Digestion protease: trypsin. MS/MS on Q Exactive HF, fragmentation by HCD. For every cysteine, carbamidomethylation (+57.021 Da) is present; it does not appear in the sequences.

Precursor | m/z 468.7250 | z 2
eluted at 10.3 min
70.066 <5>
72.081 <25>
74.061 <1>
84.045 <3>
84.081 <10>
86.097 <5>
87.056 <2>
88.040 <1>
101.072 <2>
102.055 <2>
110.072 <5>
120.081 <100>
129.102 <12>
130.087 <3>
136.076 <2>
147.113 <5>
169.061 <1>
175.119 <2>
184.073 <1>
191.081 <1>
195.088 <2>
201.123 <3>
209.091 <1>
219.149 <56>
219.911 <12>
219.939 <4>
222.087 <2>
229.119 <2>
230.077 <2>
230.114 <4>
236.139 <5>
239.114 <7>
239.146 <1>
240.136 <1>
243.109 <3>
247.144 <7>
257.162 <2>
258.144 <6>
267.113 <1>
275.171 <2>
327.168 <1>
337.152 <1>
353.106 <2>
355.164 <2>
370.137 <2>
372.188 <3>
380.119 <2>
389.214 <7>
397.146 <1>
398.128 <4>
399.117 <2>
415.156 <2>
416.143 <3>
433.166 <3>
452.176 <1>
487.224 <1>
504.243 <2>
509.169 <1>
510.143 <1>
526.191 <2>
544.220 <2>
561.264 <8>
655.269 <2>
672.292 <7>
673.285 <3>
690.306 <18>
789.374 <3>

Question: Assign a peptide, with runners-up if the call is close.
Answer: FVEGDNQK, probability 0.99

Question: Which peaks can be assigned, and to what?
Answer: 72.081 [immonium V], 84.045 [immonium E-H2O], 84.081 [immonium K-NH3], 87.056 [immonium N], 88.040 [immonium D], 101.072 [immonium Q], 102.055 [immonium E], 120.081 [immonium F], 129.102 [y1-H2O], 130.087 [y1-NH3], 147.113 [y1], 201.123 [int(VE-CO)], 219.149 [a2], 229.119 [int(VE)], 230.077 [int(DN)], 243.109 [int(NQ)], 247.144 [b2], 257.162 [y2-H2O], 258.144 [y2-NH3], 275.171 [y2], 372.188 [y3-NH3], 389.214 [y3], 415.156 [int(GDNQ)], 416.143 [int(EGDN)], 504.243 [y4], 561.264 [y5], 672.292 [y6-H2O], 673.285 [y6-NH3], 690.306 [y6], 789.374 [y7]

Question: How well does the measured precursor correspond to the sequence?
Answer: Referenced to the computed m/z of 468.7247, the error is +0.6 ppm.

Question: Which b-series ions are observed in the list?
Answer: b2.